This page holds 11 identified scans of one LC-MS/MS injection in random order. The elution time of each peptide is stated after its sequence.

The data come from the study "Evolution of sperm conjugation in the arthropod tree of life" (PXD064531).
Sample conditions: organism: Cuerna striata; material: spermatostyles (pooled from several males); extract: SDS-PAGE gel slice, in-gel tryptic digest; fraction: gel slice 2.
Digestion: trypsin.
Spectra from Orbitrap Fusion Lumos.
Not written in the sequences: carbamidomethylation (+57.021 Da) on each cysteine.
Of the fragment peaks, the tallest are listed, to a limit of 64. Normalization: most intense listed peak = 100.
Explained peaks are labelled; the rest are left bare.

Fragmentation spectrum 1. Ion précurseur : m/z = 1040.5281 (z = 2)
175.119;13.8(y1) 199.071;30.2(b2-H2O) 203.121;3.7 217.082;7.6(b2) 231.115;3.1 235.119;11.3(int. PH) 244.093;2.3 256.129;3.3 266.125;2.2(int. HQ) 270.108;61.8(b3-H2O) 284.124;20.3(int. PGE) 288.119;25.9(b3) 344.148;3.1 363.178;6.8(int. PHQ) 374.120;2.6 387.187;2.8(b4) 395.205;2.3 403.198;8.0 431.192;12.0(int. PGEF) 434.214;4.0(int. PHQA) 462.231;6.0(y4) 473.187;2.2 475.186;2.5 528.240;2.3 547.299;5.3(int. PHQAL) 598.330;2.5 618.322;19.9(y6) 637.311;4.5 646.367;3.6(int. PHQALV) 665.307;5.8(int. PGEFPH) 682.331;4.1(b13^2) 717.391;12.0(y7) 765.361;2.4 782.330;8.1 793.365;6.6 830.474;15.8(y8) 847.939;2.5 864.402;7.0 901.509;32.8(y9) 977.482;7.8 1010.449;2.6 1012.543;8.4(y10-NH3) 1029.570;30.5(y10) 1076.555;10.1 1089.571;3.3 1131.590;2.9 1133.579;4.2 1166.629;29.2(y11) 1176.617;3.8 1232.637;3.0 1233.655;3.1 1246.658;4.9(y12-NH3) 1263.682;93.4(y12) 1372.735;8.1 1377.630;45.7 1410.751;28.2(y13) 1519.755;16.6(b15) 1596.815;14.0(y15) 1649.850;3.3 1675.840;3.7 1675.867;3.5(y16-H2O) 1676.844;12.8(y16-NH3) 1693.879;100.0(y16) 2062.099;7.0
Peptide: DTAVPGEFPHQALVGVTADR (0.99)
Elution time: 76.6 minutes

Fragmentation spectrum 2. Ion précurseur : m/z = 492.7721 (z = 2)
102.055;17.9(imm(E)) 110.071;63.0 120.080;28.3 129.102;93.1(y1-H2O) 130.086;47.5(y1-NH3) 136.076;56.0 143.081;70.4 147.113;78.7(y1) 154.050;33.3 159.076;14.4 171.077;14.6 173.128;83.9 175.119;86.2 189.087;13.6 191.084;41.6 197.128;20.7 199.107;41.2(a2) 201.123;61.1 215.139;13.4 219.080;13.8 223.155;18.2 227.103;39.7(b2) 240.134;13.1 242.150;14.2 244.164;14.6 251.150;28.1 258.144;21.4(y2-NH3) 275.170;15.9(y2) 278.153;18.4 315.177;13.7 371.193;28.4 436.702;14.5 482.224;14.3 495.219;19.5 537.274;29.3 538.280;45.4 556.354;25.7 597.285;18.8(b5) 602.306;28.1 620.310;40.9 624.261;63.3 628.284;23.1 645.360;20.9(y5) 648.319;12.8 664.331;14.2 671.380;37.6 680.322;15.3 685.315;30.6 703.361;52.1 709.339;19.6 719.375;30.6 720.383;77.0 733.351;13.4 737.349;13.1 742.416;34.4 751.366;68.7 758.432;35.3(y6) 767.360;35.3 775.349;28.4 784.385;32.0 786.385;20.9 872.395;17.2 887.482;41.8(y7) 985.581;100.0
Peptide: PELQELQK (0.99)
Elution time: 45.0 minutes

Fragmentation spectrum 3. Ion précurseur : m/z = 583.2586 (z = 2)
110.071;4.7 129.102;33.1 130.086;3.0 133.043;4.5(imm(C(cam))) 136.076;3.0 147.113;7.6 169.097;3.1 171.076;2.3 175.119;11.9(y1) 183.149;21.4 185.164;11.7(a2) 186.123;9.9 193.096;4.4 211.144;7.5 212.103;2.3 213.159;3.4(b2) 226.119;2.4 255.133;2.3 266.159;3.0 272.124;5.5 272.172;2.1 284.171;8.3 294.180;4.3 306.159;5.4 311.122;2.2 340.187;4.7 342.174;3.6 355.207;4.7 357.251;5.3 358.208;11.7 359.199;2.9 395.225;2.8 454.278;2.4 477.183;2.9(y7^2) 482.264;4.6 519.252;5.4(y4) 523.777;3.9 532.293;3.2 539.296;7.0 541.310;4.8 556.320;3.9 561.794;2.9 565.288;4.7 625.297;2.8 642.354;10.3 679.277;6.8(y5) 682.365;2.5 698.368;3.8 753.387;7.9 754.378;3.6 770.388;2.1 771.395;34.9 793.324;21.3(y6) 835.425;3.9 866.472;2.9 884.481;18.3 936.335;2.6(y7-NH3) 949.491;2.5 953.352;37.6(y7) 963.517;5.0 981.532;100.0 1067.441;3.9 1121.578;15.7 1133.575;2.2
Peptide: VLCNCNTER (0.99)
Probable co-eluting peptide: GKPIETSVAHK, charge 2, m/z 583.83; its peaks: y1 147.113, b2 186.123, y2 284.171, y3 355.207, y4 454.278, y5 541.310, y6 642.354, y7 771.395, y8 884.481, y9 981.532
Elution time: 26.9 minutes

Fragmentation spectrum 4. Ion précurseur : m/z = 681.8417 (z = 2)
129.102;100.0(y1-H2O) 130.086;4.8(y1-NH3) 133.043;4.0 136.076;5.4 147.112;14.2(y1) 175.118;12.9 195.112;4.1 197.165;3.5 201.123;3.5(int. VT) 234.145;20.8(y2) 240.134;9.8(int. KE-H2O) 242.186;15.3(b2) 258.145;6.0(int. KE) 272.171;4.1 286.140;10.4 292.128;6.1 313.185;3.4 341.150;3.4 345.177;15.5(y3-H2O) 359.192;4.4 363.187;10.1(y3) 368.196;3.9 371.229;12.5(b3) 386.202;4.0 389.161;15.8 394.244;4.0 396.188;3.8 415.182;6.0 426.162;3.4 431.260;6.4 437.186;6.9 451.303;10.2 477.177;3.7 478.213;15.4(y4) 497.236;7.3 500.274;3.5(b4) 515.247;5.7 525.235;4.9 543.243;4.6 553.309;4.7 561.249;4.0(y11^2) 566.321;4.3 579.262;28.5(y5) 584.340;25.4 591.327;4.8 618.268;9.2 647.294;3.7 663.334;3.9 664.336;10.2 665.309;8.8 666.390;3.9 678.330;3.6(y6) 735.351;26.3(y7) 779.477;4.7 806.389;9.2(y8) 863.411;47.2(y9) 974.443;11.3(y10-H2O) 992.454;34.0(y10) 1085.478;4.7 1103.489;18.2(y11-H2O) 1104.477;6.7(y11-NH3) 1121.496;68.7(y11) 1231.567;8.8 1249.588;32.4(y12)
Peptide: LKEEGAGVTDESK (0.99)
Elution time: 29.9 minutes

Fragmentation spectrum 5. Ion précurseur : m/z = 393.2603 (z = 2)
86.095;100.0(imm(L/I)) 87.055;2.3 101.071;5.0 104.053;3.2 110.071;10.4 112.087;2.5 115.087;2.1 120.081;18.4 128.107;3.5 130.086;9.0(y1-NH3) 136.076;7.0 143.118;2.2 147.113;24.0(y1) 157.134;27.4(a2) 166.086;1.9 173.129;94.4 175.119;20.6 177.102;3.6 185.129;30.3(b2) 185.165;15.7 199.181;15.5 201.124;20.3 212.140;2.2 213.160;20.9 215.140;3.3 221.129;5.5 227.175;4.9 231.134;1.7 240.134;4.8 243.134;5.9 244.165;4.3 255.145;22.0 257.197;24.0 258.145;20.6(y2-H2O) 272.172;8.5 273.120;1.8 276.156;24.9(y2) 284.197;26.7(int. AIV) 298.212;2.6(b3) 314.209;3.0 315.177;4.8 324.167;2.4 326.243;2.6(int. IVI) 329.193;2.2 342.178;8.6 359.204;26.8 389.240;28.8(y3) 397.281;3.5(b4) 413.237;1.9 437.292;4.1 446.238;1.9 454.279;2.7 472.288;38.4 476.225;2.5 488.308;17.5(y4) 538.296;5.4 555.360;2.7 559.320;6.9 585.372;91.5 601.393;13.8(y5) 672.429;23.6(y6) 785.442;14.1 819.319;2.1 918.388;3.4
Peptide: IAIVIEK (0.99)
Elution time: 57.8 minutes

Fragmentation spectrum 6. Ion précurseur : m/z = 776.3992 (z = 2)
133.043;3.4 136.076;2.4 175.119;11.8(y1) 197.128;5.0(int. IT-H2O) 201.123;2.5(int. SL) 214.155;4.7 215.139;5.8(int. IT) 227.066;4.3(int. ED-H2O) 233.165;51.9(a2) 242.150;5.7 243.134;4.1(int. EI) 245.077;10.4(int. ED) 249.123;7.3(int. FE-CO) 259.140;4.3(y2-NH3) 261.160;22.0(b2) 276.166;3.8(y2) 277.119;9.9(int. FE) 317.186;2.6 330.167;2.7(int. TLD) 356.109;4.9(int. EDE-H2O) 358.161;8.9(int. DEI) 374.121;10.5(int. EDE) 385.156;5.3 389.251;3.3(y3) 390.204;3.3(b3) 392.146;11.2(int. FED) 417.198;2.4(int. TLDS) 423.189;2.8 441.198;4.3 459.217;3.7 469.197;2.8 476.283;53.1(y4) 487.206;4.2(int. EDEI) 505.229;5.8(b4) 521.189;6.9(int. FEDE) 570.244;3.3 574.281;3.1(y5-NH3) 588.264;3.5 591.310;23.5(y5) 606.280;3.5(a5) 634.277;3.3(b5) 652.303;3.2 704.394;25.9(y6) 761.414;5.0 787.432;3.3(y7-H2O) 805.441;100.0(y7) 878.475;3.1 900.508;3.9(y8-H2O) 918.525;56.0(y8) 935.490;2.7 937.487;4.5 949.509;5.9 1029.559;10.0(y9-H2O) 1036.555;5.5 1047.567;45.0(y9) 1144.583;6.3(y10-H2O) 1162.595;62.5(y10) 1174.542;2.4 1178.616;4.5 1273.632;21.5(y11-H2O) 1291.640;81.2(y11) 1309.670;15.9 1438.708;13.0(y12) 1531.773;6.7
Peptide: LFEDEITLDSLTR (0.99)
Elution time: 95.9 minutes

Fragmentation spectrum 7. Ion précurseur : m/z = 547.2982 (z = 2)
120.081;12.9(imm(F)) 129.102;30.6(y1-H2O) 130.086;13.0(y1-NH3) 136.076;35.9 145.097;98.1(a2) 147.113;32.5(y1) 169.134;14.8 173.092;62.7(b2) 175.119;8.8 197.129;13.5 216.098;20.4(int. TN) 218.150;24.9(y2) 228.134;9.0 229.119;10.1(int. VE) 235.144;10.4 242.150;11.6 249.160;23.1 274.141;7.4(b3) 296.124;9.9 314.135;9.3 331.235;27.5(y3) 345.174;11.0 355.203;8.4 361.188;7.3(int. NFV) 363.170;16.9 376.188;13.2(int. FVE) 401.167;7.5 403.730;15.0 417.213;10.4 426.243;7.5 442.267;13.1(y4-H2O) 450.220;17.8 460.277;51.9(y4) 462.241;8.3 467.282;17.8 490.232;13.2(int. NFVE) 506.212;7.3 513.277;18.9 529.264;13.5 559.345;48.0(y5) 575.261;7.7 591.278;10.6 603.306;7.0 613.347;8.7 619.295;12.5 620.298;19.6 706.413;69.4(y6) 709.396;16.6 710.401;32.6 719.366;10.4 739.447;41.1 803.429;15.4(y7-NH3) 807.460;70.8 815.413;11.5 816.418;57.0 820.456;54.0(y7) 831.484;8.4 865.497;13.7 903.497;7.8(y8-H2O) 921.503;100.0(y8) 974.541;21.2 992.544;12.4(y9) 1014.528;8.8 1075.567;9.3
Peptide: TATNFVELAK (0.99)
Elution time: 62.4 minutes

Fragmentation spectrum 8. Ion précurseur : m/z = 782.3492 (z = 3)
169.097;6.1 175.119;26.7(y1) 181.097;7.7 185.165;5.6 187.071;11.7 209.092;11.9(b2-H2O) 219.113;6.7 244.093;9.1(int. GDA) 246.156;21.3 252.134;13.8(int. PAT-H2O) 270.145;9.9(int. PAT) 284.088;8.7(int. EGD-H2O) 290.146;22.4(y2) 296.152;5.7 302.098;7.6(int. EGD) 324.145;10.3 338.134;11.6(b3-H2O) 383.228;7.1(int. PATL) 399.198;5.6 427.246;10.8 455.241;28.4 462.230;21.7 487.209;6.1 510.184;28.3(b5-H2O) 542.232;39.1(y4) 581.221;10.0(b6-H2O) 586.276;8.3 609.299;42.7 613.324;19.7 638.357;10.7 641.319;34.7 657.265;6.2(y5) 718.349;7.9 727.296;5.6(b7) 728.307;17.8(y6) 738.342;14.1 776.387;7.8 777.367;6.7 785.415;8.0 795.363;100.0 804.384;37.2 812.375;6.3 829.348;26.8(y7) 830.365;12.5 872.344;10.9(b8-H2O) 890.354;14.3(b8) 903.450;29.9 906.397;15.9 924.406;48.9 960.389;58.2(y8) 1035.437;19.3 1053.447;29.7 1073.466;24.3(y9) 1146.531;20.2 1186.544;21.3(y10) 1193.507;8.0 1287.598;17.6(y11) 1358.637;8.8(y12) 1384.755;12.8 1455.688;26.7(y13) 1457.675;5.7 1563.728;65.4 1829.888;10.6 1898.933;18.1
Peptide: EPEGDAQYPATLLMTADHDDR (0.99)
Probable co-eluting peptide: AFVHWYVGEGM[Oxidation]EEGEFSEAR, charge 3, m/z 782.68; its peaks: b2 219.113, y2 246.156, b4 455.241, y4 462.230, y5 609.299, b5 641.319, y6 738.342, y7 795.363, b6 804.384, b7 903.450, y8 924.406, y9 1053.447, b10 1146.531
Elution time: 80.0 minutes

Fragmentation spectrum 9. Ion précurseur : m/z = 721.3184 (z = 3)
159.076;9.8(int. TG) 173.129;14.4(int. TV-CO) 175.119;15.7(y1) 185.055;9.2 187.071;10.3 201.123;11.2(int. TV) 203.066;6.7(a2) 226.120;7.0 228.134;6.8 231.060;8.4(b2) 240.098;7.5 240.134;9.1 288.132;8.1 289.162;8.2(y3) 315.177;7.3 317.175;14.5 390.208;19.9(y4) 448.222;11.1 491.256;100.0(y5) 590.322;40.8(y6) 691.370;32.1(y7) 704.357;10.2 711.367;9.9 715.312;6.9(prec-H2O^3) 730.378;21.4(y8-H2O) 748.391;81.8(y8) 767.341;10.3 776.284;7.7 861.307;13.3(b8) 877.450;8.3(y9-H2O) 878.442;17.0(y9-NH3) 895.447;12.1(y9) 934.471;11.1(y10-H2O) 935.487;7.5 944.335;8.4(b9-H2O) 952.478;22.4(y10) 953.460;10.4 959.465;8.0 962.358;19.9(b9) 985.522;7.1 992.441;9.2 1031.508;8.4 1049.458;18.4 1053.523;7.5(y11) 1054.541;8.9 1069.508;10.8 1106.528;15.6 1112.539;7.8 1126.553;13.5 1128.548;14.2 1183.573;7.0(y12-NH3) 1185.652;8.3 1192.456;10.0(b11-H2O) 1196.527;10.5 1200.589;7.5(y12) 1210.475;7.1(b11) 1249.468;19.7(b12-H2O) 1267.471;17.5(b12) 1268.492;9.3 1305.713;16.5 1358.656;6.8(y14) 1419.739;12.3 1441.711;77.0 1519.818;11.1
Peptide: DDTGYDHGTFTGFGTVTTGGR (0.99)
Elution time: 73.6 minutes

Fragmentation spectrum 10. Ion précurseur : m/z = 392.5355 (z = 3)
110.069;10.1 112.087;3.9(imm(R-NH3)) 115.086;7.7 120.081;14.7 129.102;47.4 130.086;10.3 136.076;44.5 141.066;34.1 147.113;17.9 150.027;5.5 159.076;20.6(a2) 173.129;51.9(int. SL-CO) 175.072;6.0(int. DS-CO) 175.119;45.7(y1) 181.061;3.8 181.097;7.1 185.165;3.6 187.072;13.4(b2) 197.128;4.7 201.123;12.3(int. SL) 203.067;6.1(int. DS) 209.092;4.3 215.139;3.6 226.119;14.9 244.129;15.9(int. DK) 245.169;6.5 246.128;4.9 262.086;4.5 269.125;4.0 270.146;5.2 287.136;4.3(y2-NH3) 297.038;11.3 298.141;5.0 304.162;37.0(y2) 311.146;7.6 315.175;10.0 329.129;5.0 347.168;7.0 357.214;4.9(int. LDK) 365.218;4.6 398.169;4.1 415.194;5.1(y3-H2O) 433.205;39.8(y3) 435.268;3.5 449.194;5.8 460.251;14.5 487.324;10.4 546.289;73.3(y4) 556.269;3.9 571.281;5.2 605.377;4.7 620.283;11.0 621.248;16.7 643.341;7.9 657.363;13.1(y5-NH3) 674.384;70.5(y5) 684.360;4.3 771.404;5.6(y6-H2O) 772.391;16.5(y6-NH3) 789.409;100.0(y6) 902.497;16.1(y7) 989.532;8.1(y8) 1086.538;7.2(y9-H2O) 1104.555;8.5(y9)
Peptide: ADSLDKIEER (0.99)
Elution time: 40.4 minutes

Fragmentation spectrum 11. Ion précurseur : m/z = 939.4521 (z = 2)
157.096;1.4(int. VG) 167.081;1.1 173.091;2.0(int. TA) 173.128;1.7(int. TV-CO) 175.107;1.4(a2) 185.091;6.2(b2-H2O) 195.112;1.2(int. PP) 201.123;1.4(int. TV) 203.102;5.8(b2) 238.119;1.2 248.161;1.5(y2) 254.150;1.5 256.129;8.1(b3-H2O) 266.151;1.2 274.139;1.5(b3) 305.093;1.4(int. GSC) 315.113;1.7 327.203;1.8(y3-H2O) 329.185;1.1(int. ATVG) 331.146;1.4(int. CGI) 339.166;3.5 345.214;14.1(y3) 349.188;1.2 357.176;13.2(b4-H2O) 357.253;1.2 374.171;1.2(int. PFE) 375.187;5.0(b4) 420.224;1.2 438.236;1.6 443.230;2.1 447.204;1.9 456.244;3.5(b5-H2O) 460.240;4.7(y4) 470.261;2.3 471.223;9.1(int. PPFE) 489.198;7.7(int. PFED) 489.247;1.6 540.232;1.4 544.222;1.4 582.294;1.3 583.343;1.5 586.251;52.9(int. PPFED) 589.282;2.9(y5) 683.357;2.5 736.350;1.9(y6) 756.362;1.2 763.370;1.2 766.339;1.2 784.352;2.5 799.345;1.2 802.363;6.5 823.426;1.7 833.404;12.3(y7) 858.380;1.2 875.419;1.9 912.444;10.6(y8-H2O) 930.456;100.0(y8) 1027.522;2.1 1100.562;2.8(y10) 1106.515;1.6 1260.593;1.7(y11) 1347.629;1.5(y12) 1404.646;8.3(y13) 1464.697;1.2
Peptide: TTATVGSCGIPPFEDPTK (0.99)
Elution time: 74.9 minutes